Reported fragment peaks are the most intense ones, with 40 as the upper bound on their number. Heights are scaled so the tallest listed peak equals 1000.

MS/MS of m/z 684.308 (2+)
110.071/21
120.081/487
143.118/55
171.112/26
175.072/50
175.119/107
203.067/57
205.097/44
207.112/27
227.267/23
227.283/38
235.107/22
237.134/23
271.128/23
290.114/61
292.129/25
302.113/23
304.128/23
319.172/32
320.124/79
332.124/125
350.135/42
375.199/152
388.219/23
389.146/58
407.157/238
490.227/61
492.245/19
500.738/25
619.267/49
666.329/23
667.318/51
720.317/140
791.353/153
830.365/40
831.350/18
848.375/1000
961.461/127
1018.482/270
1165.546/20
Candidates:
- DSFGIGATEDAER, 0.99
PTMs: none; Matched intensity: 88%; Neutral mass: 1366.601 Da; Cleavage: one end was not made by the enzyme; Order not shown by the fragments: D1-S2, A11-E12
Fragment matches:
m/z 120.081: immonium F
m/z 143.118: internal-GI-CO
m/z 171.112: internal-GI
m/z 175.072: a2
m/z 175.119: y1
m/z 203.067: b2
m/z 205.097: internal-FG
m/z 207.112: internal-SF-CO
m/z 235.107: internal-SF
m/z 292.129: internal-SFG
m/z 332.124: b3-H2O
m/z 350.135: b3
m/z 375.199: y3
m/z 389.146: b4-H2O
m/z 407.157: b4
m/z 490.227: y4
m/z 500.738: y10-H2O++
m/z 619.267: y5
m/z 720.317: y6
m/z 791.353: y7
m/z 830.365: y8-H2O
m/z 831.350: y8-NH3
m/z 848.375: y8
m/z 961.461: y9
m/z 1018.482: y10
m/z 1165.546: y11

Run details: Digestion enzyme: trypsin. Fragmentation by HCD.